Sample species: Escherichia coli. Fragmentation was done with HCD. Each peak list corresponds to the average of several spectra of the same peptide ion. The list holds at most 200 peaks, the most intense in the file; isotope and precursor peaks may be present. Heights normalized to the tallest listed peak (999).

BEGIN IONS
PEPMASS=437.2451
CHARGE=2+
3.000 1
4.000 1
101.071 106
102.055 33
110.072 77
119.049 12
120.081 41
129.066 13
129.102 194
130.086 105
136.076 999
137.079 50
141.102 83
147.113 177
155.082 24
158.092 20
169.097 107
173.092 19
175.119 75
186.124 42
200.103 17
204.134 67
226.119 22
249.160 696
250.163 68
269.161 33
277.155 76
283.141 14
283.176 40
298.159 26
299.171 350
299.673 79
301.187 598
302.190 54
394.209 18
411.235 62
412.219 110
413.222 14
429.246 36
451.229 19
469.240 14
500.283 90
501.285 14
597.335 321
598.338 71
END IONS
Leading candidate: YLPAQPGK 0.99
Modifications: none
Share of listed intensity explained: 93%
Source protein: tRNA-specific 2-thiouridylase MnmA (mnmA, P25745)
Position in protein: 213-220
Organism: Escherichia coli
Order not fixed by the main ion series: Y1-L2
Peak identities: 101.071 (imm. Q); 129.102 (y1-H2O); 130.086 (y1-NH3); 136.076 (imm. Y); 137.079 (imm. Y 13C); 141.102 (PA-CO internal); 147.113 (y1); 155.082 (PG internal); 169.097 (PA internal); 186.124 (y2-H2O); 200.103 (AQ internal); 204.134 (y2); 226.119 (QP internal); 249.160 (a2); 250.163 (a2 13C); 277.155 (b2); 283.141 (QPG internal); 283.176 (y3-H2O); 299.171 (y6^2); 299.673 (y6^2 13C); 301.187 (y3); 302.190 (y3 13C); 394.209 (PAQP internal); 411.235 (y4-H2O); 412.219 (y4-NH3); 413.222 (y4-NH3 13C); 429.246 (y4); 451.229 (PAQPG internal); 500.283 (y5); 501.285 (y5 13C); 597.335 (y6); 598.338 (y6 13C)